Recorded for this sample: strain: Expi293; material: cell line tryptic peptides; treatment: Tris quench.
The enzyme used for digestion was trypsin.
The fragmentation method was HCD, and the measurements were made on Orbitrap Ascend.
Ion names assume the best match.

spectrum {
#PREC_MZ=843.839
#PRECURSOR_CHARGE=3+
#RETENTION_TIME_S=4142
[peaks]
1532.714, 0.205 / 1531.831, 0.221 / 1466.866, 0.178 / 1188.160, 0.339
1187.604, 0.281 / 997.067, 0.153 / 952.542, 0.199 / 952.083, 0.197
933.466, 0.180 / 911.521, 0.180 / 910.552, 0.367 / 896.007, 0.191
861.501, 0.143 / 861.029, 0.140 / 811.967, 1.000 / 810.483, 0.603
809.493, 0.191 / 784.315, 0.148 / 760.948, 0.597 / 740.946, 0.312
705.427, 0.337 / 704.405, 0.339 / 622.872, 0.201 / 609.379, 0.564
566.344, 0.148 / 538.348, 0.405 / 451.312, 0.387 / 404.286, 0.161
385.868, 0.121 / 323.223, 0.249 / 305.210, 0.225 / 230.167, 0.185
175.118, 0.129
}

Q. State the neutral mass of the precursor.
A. The expression (m/z − 1.00728) × 3 evaluates to 2528.495 Da.

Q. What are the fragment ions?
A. 451.312 is y1 +K[TMTpro] | 538.348 is y2 +S | 609.379 is y3 +A | 809.493 is y5 +SL | 910.552 is y6 +T | 566.344 is b5++ | 622.872 is b6++ +I | 704.405 is b7++ +Y | 760.948 is b8++ +L | 810.483 is b9++ +V | 705.427 is y4-NH3 | 896.007 is b11-NH3++ | 952.542 is b12-NH3++ | 305.210 is cleaved tag

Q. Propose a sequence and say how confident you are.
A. [TMTpro]-HK[TMTpro]DAAIYLVTSLASK[TMTpro] - near certain

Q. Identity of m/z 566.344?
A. That peak, m/z 566.344, is b5++: the first 5 residues (HKDAA), charge 2+.

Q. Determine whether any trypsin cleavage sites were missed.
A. Yes; the enzyme missed 1, after K2.